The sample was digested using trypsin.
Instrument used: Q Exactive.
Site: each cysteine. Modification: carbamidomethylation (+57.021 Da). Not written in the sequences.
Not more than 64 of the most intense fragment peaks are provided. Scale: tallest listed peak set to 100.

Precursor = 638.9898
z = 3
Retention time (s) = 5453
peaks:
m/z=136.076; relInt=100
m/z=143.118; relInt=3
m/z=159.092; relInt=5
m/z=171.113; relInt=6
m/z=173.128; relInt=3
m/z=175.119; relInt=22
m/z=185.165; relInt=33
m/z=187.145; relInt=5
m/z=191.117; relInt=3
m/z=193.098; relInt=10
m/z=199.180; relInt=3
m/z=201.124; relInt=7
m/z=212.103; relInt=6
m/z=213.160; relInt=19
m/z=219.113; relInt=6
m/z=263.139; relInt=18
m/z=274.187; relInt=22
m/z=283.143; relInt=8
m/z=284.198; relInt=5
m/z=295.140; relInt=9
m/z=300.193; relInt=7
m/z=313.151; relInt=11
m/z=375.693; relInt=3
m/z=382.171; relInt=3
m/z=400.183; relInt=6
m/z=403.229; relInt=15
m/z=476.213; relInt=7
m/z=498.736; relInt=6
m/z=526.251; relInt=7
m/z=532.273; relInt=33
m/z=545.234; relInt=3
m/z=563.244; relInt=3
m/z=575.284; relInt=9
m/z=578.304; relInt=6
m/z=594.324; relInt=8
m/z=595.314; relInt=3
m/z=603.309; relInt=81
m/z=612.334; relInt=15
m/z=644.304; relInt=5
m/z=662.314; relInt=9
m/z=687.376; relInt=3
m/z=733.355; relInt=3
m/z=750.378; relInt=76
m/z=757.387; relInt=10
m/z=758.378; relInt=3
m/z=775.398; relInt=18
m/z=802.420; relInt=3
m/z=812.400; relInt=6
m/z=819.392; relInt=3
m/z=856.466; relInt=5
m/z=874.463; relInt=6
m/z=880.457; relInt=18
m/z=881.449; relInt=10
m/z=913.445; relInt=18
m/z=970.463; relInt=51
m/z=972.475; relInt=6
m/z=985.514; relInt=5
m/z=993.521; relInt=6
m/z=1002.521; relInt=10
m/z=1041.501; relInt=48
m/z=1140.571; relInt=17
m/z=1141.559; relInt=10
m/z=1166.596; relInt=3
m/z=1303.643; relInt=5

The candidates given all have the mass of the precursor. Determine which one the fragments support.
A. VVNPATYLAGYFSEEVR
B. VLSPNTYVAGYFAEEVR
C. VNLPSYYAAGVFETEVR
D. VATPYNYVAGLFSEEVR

Candidate B, VLSPNTYVAGYFAEEVR.

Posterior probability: 0.99
Peak assignments:
* 175.119 = y1
* 274.187 = y2
* 403.229 = y3
* 532.273 = y4
* 603.309 = y5
* 750.378 = y6
* 375.693 = y6 2+
* 913.445 = y7
* 970.463 = y8
* 1041.501 = y9
* 1140.571 = y10
* 1303.643 = y11
* 213.160 = b2
* 300.193 = b3
* 612.334 = b6
* 775.398 = b7
* 874.463 = b8
* 1002.521 = b10
* 733.355 = y6-NH3
* 594.324 = b6-H2O
* 595.314 = b6-NH3
* 757.387 = b7-H2O
* 758.378 = b7-NH3
* 185.165 = a2
* 143.118 = VA-CO internal
* 171.113 = VA internal
* 173.128 = LS-CO internal
* 191.117 = FA-CO internal
* 201.124 = LS internal
* 212.103 = PN internal
* 219.113 = FA internal
* 263.139 = YV internal
* 295.140 = PNT-H2O internal
* 313.151 = PNT internal
* 400.183 = SPNT internal
* 476.213 = PNTY internal
* 575.284 = PNTYV internal
* 136.076 = imm. Y